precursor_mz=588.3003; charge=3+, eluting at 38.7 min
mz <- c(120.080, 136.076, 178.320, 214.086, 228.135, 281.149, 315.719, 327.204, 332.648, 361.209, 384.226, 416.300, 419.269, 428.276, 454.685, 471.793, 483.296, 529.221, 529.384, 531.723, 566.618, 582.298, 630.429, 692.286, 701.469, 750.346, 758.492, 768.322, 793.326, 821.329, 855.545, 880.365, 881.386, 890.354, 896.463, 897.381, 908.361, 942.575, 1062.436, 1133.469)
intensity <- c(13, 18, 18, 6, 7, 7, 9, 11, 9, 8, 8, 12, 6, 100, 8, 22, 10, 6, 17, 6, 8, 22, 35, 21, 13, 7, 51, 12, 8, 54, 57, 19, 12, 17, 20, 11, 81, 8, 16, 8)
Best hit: SRGC(+125.05)YESPGATILRK 99%
Mass error: -2.3 ppm; Explained intensity: 77%; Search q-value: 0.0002; Precursor neutral mass: 1761.879 Da; Residues the ladder does not order: S1-C4, L13-K15
Assigned peaks:
imm. Y 136.076
y5²⁺ 315.719
y3 416.300
y8-H2O²⁺ 419.269
y8²⁺ 428.276
b7²⁺ 454.685
y9²⁺ 471.793
b4 529.221
y4 529.384
b9²⁺ 531.723
precursor-H2O³⁺ 582.298
y5 630.429
b5 692.286
y6 701.469
y7 758.492
b6 821.329
y8 855.545
a7 880.365
b7-H2O 890.354
b7 908.361
y9 942.575
b9 1062.436
b10 1133.469

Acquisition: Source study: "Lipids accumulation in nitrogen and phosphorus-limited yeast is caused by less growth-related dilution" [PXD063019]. The study's record names Yarrowia lipolytica and Rhodotorula toruloides. Sample conditions: strain: IFO0880; material: cells; method: label-free data-dependent acquisition, Orbitrap Fusion Lumos. The protease here was trypsin. Fragmented using HCD.